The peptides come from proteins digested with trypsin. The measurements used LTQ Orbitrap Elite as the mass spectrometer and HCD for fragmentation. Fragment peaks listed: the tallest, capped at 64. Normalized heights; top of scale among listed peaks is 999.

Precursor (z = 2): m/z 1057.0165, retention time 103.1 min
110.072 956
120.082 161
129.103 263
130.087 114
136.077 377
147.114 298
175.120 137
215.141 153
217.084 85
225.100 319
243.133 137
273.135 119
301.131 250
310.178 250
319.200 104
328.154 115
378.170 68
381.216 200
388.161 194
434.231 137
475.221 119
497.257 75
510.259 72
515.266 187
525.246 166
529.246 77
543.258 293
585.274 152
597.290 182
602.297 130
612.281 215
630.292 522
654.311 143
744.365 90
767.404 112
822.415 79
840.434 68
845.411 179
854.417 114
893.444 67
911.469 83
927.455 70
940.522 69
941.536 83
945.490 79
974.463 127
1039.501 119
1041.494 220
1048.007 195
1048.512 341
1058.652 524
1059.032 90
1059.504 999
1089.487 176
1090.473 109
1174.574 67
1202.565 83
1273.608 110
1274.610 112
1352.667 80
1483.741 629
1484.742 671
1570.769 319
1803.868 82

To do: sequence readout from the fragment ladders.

Precursor m/z 1057.0165 at 2+ works out to 2112.018 Da neutral mass.

Reading from the C-terminal end, the y series starts at water plus a proton (19.018):
y1 147.114: +128.096 = K
y2 310.178: +163.064 = Y
y3 381.216: +71.038 = A
y4 510.259: +129.043 = E
y5 597.290: +87.031 = S
y6 744.365: +147.075 = F
y7 845.411: +101.046 = T
y8 974.463: +129.052 = E
y9 1089.487: +115.024 = D
y10 1202.565: +113.078 = L/I
y11 1273.608: +71.043 = A
y13 1483.741: +210.133 = a gap that could be L/I + P
y14 1570.769: +87.028 = S
Last y -> MH+ (whole peptide): 542.26 = residues not identified by this step

b series, N-terminal residue first, counted from a proton (1.007):
b2 243.133: +242.126 = a gap that could be E + L/I, or K + N
b4 543.258: +300.125 = a gap that could be H + Y, or N + W
b5 630.292: +87.034 = S
b7 840.434: +210.142 = a gap that could be L/I + P
b8 911.469: +71.035 = A
b ion 1803.868: +892.399 = residues not identified by this step
Between the last b ion and the whole peptide (MH+ - H2O): 291.15 = a gap that could be K + Y

Partial sequence: (242.126 Da)(300.125 Da)S(210.142 Da)ALDETFSEAYK. L = Leu or Ile.

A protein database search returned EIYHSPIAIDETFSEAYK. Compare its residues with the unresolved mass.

242.126 = EI (calculated 242.127)
300.125 = YH (calculated 300.122)
210.142 = PI (calculated 210.137)
Peptide mass: 2112.005 Da (calculated).

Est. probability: 0.99
Labelled peaks: y1 +K = 147.114; y2 +Y = 310.178; y3 +A = 381.216; y4 +E = 510.259; y5 +S = 597.290; y6 +F = 744.365; y7 +T = 845.411; y8 +E = 974.463; y9 +D = 1089.487; y10 +I = 1202.565; y11 +A = 1273.608; y13 +PI = 1483.741; y14 +S = 1570.769; y15++ +H = 854.417; b2 +EI = 243.133; b4 +YH = 543.258; b5 +S = 630.292; b7 +PI = 840.434; b8 +A = 911.469; b16 = 1803.868; y1-H2O = 129.103; y1-NH3 = 130.087; y16-NH3++ = 927.455; b4-H2O = 525.246; b5-H2O = 612.281; b7-H2O = 822.415; b8-H2O = 893.444; a2 = 215.141; a4 = 515.266; a5 = 602.297; p-H2O++ = 1048.007; p-NH3++ = 1048.512; internal SE = 217.084; internal HS = 225.100; internal YH-CO = 273.135; internal YH = 301.131; internal ETF = 378.170; internal YHS = 388.161; imm. H = 110.072; imm. F = 120.082; imm. Y = 136.077; y11 iso1 = 1274.610; y13 iso1 = 1484.742